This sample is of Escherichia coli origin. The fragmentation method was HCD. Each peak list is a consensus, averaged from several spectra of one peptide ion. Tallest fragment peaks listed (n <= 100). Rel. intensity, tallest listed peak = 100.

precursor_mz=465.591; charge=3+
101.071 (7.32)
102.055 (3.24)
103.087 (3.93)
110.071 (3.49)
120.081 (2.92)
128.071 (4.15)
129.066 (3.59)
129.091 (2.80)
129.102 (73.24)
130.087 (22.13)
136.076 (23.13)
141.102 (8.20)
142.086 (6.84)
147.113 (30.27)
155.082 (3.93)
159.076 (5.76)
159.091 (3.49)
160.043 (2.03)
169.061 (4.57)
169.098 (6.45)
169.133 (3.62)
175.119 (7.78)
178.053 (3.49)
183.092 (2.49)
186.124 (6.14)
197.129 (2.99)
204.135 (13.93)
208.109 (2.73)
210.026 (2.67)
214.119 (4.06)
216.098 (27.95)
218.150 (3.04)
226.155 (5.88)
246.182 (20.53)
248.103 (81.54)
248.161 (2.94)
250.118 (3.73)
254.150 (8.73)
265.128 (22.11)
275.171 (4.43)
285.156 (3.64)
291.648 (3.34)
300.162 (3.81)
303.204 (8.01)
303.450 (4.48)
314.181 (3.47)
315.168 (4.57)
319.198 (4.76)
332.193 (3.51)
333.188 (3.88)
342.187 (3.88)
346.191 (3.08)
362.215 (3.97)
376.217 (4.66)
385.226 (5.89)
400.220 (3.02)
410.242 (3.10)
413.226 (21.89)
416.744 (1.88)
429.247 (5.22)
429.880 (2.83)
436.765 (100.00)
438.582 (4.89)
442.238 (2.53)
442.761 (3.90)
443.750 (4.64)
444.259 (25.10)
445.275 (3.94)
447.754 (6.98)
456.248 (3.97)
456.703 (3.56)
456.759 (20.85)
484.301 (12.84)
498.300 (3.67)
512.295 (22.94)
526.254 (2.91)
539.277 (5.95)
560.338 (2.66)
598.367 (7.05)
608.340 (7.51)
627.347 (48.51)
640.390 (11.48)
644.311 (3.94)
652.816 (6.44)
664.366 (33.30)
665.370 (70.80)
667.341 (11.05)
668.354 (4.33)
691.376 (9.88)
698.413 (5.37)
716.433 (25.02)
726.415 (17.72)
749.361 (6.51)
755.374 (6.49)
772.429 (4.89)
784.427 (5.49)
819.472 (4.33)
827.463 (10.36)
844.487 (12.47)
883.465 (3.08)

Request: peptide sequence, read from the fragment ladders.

The precursor m/z of 465.591 at charge 3+ translates to a neutral mass of 1393.751 Da.

y-ion series, C-terminus onward, starting at 19.018 (water plus a proton):
y1 147.113: +128.095 = K
y2 204.135: +57.022 = G
y3 332.193: +128.058 = Q
y4 445.275: +113.082 = L/I
y5 608.340: +163.065 = Y
y6 755.374: +147.034 = M(+15.99)
y7 883.465: +128.091 = K
From the last y ion to the intact peptide (MH+): 511.29 = a gap, not read here

b ions in order from the N-terminus, measured from a proton (1.007):
b(n) 342.187: +341.180 = a gap, not read here
b(n) 413.226: +71.039 = A
b(n) 512.295: +99.069 = V
b(n) 640.390: +128.095 = K

What the steps support is [gap 341.180]AVKM[Oxidation]YLQGK; they leave the rest open. Any L could be I.

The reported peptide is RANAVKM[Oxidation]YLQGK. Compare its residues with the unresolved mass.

Gap 341.180 -> RAN (341.181)
Total: 1393.750 Da calculated, 1393.751 Da from the precursor.

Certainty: 99%
Identified fragments:
101.071	immonium Q
129.102	y1-H2O
130.087	y1-NH3
136.076	immonium Y
147.113	y1
186.124	y2-H2O
204.135	y2
314.181	y3-H2O
315.168	y3-NH3
332.193	y3
342.187	b3
385.226	a4
410.242	y7-CH4SO²⁺
413.226	b4
442.238	y7²⁺
444.259	parent-CH4SO³⁺
445.275	y4
484.301	a5
512.295	b5
608.340	y5
640.390	b6
691.376	y6-CH4SO
755.374	y6
819.472	y7-CH4SO
883.465	y7